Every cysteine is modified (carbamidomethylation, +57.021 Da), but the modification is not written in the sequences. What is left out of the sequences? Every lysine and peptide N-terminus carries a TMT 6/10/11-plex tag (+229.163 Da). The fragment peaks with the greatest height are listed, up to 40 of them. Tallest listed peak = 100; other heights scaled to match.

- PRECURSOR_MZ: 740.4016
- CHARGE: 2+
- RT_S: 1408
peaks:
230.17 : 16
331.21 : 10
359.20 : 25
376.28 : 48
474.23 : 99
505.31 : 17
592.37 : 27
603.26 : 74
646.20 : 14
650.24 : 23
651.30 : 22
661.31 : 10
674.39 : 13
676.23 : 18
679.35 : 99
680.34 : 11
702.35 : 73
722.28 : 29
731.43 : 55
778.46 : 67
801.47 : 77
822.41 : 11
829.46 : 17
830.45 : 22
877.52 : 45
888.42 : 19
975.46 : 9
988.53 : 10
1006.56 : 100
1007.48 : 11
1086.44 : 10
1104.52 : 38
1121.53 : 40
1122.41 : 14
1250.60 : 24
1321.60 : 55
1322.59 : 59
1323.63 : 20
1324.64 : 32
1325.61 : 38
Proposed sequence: EDEVVSSEK
Est. probability: 99%
Competing matches: none found
Calculated monoisotopic mass: 1478.7870 Da; Precursor error: +1.1 ppm; Taxon: Homo sapiens; Order not fixed by the main ion series: none
What each peak is: y1 at 376.28, y2 at 505.31, y3 at 592.37, y4 at 679.35, y5 at 778.46, y6 at 877.52, y7 at 1006.56, y8 at 1121.53, b1 at 359.20, b2 at 474.23, b3 at 603.26, b4 at 702.35, b5 at 801.47, b6 at 888.42, b7 at 975.46, b8 at 1104.52, y4-18 at 661.31, y7-18 at 988.53, b8-18 at 1086.44, a1 at 331.21, a4 at 674.39, precursor-18^2+ at 731.43, y4 isotope at 680.34, y7 isotope at 1007.48, y8 isotope at 1122.41

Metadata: Sampled organism(s): Homo sapiens. Conditions of this sample: run type: fraction series; strain: Jurkat; material: cells; health: T-cell acute lymphoblastic leukemia cell line; time: 4 hours; tmt channels: vehicle (DMSO) x3, ALV1 1 µM, ALV2 1 µM; fraction: 1. Proteins were cut into peptides with trypsin. Measured on Orbitrap Fusion Lumos (CID). Fragment tolerance: 0.5 m/z.